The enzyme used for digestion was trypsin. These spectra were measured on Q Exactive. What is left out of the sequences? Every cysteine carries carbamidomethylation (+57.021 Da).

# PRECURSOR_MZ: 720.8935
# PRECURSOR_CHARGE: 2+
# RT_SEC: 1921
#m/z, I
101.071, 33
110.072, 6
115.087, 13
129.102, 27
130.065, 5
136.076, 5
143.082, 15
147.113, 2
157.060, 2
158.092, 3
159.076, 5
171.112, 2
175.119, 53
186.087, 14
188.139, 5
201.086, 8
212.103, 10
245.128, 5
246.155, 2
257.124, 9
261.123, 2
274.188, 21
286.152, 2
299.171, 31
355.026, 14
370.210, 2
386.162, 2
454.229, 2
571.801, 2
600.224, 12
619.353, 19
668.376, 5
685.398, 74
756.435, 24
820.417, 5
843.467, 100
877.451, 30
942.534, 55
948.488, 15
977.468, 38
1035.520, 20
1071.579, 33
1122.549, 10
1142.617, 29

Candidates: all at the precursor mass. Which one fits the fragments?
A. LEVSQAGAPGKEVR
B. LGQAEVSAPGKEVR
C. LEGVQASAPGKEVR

The answer is LGQAEVSAPGKEVR, option B.

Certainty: confident
Peak assignments: 175.119 -> y1+ +R, 274.188 -> y2+ +V, 685.398 -> y6+, 756.435 -> y7+ +A, 843.467 -> y8+ +S, 942.534 -> y9+ +V, 1071.579 -> y10+ +E, 1142.617 -> y11+ +A, 171.112 -> b2+ +LG, 299.171 -> b3+ +Q, 370.210 -> b4+ +A, 158.092 -> y1-NH3+, 668.376 -> y6-NH3+, 159.076 -> internal SA, 186.087 -> internal GQ, 201.086 -> internal AE, 257.124 -> internal GQA, 101.071 -> immonium Q